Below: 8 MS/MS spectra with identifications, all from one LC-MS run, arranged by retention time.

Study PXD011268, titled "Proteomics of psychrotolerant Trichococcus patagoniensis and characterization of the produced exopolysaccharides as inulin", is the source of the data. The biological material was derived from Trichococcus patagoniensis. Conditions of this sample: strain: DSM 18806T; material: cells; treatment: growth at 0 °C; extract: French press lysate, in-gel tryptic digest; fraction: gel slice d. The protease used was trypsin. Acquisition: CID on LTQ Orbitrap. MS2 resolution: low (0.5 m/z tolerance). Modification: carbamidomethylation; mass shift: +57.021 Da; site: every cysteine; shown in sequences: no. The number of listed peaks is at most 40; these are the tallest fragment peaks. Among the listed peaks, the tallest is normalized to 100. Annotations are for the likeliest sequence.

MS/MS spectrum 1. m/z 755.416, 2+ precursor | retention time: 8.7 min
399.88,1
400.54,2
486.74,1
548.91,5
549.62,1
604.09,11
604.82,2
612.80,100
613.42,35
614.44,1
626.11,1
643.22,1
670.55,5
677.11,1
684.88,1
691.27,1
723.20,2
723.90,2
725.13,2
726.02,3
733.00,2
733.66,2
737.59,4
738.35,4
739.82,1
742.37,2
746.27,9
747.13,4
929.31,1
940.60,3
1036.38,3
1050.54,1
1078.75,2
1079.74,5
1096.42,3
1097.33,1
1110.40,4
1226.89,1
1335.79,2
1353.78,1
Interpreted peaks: y10 (1096.42), y10^2 (548.91), y11^2 +K (612.80), y12^2 +D (670.55), b11 (1110.40), y11-H2O^2 or b12^2 (604.09), prec-H2O^2 (746.27), y10 13C (1097.33)
Likeliest peptide: AVDKPAGEVSRPQR (99%)
Formula: C63H108N22O21; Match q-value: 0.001; Taxon: Trichococcus patagoniensis; Order not fixed by the main ion series: A1-V2, P5-R11, P12-R14

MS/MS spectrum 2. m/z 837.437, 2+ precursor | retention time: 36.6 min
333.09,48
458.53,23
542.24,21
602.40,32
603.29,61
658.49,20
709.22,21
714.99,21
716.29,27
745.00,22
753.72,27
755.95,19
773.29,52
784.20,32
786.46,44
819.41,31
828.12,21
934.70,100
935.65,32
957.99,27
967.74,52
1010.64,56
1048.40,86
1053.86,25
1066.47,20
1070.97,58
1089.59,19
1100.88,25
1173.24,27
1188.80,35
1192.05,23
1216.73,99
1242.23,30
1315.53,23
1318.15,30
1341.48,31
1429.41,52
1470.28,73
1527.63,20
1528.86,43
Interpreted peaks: y3 +EGK (333.09), y6 +GNV (603.29), y7 +I (716.29), y14^2 (745.00), b12 (1242.23), b13 +V (1341.48), b15 +EG (1527.63)
Likeliest peptide: ANVAEVM(ox)NIIGNVEGK (90%)
Formula: C70H120N20O25S; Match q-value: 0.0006; Taxon: Trichococcus patagoniensis; Order not fixed by the main ion series: A1-N2, V3-I9, G11-N12, E14-G15

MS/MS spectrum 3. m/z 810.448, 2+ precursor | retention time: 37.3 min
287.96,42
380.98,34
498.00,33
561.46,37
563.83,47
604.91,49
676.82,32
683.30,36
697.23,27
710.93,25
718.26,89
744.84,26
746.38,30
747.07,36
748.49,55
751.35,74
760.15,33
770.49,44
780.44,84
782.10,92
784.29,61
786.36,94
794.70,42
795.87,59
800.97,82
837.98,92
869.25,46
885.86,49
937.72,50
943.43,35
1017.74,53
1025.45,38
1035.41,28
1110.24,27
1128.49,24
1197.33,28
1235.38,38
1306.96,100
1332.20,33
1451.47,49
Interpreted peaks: y2 +IR (287.96), y6 (751.35), y7 +S (837.98), y13^2 (718.26), b7 (683.30), b8 +V (782.10), b9 +S (869.25), y14-H2O^2 (744.84), prec-H2O^2 (800.97)
Likeliest peptide: LAQLGSLVSGQYDIR (90%)
Formula: C71H118N20O23; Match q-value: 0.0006; Taxon: Trichococcus patagoniensis; Order not fixed by the main ion series: L1-A2, Q3-L7, G10-D13, I14-R15

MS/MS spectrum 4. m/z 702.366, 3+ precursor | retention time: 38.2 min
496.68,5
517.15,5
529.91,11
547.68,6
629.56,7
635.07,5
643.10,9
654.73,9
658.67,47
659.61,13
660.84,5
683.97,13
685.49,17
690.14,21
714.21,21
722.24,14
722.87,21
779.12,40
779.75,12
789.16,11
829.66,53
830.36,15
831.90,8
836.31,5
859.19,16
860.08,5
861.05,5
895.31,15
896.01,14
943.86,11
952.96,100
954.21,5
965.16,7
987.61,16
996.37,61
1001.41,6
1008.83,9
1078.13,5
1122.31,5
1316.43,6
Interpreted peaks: y10^2 (517.15), y12^2 +PW (658.67), y13^2 +Q (722.87), y14^2 +I (779.12), y16^2 +MT (895.31), y17^2 +D (952.96), y18^2 +S (996.37), b7 (789.16), y7-NH3 (685.49), y18-H2O^2 (987.61), y13-H2O^2 or y13-NH3^2 (714.21), b15^2 or y15^2 (830.36)
Likeliest peptide: ISDMTIQPWSPFQAGNGKK (90%)
Formula: C94H145N25O28S; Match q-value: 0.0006; Taxon: Trichococcus patagoniensis; Order not fixed by the main ion series: M4-T5, P8-W9, S10-K19

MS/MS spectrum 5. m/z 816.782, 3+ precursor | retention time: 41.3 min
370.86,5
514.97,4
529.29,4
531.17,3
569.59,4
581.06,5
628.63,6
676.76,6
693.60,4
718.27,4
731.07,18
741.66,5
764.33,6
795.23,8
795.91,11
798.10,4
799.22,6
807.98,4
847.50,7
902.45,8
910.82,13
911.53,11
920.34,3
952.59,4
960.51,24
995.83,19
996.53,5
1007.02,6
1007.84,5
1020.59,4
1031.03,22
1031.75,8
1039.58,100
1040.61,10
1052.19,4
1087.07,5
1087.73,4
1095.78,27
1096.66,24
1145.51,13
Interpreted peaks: y8 (920.34), y16^2 (910.82), y17^2 +V (960.51), y18^2 +A (995.83), y19^2 +S (1039.58), y20^3 +I (731.07), y21^2 +V (1145.51), b6 (529.29), y19-NH3^2 or y19-H2O^2 (1031.03)
Likeliest peptide: SAVISAVQTTIEKSIAM(ox)SKPKEN (90%)
Formula: C104H182N28O37S; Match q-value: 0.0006; Taxon: Trichococcus patagoniensis; Order not fixed by the main ion series: S1-A2, Q8-I15, A16-N23

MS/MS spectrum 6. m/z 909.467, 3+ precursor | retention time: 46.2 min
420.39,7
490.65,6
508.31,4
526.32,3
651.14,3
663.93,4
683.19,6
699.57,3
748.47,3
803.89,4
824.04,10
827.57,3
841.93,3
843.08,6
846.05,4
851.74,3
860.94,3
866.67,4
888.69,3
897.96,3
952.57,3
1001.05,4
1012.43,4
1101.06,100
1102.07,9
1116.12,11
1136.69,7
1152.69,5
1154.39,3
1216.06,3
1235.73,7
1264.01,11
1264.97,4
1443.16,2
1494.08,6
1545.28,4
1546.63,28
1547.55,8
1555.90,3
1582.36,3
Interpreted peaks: y7 (952.57), y12 (1555.90), y18^2 (1101.06), y19^2 +A (1136.69), y21^2 +PT (1235.73), y21^3 (824.04), y22^2 +G (1264.01), b6 (526.32), b6-H2O (508.31)
Likeliest peptide: QAGPTAPSQGLYLVEVYYDEEKLR (90%)
Formula: C123H188N30O40; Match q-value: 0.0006; Taxon: Trichococcus patagoniensis; Order not fixed by the main ion series: Q1-A2, P4-T5, P7-Y12, L13-Y17, Y18-R24

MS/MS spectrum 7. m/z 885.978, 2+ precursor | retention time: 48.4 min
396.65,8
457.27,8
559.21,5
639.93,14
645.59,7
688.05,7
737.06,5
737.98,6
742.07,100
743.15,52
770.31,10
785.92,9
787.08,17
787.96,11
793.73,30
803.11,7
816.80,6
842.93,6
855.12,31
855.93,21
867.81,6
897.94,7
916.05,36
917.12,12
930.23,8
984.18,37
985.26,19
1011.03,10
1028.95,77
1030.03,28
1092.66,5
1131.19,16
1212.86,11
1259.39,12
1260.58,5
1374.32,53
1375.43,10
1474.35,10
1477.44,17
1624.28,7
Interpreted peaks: y6 (742.07), y7 +L (855.12), y8 +E (984.18), y9 +F (1131.19), y10 +Q (1259.39), y11 +D (1374.32), y11^2 (688.05), y12^2 +V (737.06), y13^2 +L (793.73), b6 (639.93), b7 +F (787.08), b8 +E (916.05), b13 (1477.44), y6 13C (743.15), b7 13C (787.96), y7 13C (855.93), b8 13C (917.12), y8 13C (985.26), y10 13C (1260.58), y11 13C (1375.43)
Likeliest peptide: AILVDQFELPSTYFK (99%)
Formula: C85H127N17O24; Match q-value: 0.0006; Taxon: Trichococcus patagoniensis; Order not fixed by the main ion series: A1-I2, P10-Y13, F14-K15

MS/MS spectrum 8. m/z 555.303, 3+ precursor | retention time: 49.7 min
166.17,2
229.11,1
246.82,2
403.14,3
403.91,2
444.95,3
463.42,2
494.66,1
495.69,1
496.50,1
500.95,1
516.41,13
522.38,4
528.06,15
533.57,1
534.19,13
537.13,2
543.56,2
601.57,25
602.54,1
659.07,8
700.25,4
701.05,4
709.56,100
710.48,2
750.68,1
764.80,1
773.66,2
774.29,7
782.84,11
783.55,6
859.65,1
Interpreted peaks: y6^2 (403.14), y10^2 (601.57), y11^2 +D (659.07), y12^2 +T (709.56), y13^2 +M(ox) (782.84), y13^3 (522.38), y13-H2O^3 (516.41)
Likeliest peptide: VM(ox)TDPIADFLTRIR (90%)
Formula: C73H122N20O22S; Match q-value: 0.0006; Taxon: Trichococcus patagoniensis; Order not fixed by the main ion series: P5-D8, F9-R14